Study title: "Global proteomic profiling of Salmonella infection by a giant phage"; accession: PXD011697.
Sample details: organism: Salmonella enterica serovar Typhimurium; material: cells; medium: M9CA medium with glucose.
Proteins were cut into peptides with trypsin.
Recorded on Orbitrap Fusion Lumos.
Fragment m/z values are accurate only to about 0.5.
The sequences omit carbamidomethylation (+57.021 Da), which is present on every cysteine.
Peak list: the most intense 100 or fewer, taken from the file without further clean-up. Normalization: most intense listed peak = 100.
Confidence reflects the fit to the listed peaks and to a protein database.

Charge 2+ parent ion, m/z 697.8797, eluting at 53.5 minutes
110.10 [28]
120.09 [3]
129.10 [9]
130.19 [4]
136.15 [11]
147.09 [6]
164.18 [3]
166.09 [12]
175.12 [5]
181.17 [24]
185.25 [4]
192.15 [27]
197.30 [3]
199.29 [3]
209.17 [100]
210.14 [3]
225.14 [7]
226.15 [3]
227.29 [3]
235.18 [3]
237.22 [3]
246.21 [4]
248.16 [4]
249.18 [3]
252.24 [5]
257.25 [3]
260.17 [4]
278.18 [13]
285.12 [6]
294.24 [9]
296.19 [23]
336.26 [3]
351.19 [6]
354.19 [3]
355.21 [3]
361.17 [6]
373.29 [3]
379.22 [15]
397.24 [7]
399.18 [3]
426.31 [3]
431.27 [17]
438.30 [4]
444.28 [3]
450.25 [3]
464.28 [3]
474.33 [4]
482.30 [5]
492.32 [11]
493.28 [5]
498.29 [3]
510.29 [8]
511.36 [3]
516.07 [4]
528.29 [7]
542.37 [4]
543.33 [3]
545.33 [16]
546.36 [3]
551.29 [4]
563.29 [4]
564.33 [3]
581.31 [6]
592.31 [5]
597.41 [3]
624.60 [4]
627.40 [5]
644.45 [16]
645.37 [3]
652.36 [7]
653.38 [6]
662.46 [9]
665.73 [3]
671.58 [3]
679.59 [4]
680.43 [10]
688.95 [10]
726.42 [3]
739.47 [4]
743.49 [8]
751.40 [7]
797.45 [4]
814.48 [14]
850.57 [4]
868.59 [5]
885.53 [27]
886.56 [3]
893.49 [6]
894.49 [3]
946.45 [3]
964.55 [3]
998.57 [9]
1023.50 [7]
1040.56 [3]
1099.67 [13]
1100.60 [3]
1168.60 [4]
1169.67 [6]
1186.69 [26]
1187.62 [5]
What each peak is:
| m/z | ion |
|---|---|
| 147.09 | y1 |
| 294.24 | y2 |
| 431.27 | y3 |
| 545.33 | y4 |
| 644.45 | y5 |
| 743.49 | y6 |
| 814.48 | y7 |
| 885.53 | y8 |
| 998.57 | y9 |
| 1099.67 | y10 |
| 1186.69 | y11 |
| 662.46 | y12²⁺ |
| 209.17 | b2 |
| 296.19 | b3 |
| 397.24 | b4 |
| 510.29 | b5 |
| 581.31 | b6 |
| 652.36 | b7 |
| 751.40 | b8 |
| 850.57 | b9 |
| 964.55 | b10 |
| 129.10 | y1-H2O |
| 528.29 | y4-NH3 |
| 627.40 | y5-NH3 |
| 726.42 | y6-NH3 |
| 797.45 | y7-NH3 |
| 1169.67 | y11-NH3 |
| 192.15 | b2-NH3 |
| 278.18 | b3-H2O |
| 379.22 | b4-H2O |
| 492.32 | b5-H2O |
| 563.29 | b6-H2O |
| 181.17 | a2 |
| 482.30 | a5 |
| 688.95 | precursor-H2O²⁺ |
| 110.10 | imm. H |
| 120.09 | imm. F |
| 511.36 | b5 M+1 |
| 546.36 | y4 M+1 |
| 645.37 | y5 M+1 |
| 886.56 | y8 M+1 |
| 1100.60 | y10 M+1 |
| 1187.62 | y11 M+1 |
Leading candidate: AHSTIAAVVNHFK (0.99)
Modifications: none; Molecular formula: C63H99N19O17; Calculated monoisotopic mass: 1393.7466 Da; Error: -1.3 ppm; Explained intensity: 69%; Bond coverage: 12 of 12; Neutral mass: 1393.745 Da; Order not fixed by the main ion series: none